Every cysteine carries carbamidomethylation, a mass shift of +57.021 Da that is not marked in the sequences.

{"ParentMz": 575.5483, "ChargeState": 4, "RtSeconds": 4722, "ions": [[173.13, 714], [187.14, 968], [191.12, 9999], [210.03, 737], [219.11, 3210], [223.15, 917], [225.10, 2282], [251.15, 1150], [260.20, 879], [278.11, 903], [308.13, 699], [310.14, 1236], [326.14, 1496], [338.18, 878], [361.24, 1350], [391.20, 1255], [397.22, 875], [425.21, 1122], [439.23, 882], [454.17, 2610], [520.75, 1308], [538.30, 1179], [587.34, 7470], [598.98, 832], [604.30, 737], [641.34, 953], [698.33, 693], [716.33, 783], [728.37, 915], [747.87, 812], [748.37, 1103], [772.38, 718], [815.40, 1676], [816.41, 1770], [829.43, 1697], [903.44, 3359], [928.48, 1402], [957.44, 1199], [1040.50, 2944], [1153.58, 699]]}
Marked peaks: 260.20 (y2 +IK) | 361.24 (y3 +T) | 587.34 (y5 +PE) | 816.41 (y7 +ND) | 903.44 (y8 +S) | 1040.50 (y9 +H) | 520.75 (y9^2) | 1153.58 (y10 +I) | 772.38 (y13^2 +YNI) | 219.11 (b2 +AF) | 191.12 (a2) | 223.15 (internal HI-CO) | 225.10 (internal SH) | 251.15 (internal HI) | 278.11 (internal YN) | 308.13 (internal TSH-H2O) | 326.14 (internal TSH) | 338.18 (internal SHI) | 391.20 (internal IYN) | 425.21 (internal VTSH) | 439.23 (internal TSHI) | 454.17 (internal HSND)
What it could be:
  AFVTSHIYNIIHSNDPETIK | 90%
Modifications: none; Formula: C104H159N27O32; Theoretical neutral mass: 2298.1644 Da; Precursor mass error: -0.2 ppm; Intensity explained: 72%; Taxon: Salmo salar; Measured neutral mass: 2298.164 Da; Residues whose order the peaks leave open: A1-F2, V3-I7, Y8-I10, N14-D15, P16-E17, I19-K20

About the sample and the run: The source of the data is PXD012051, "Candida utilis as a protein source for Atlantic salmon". The sample was prepared from Salmo salar. The sample: material: blood plasma. Digested with trypsin. Instrument | Q Exactive.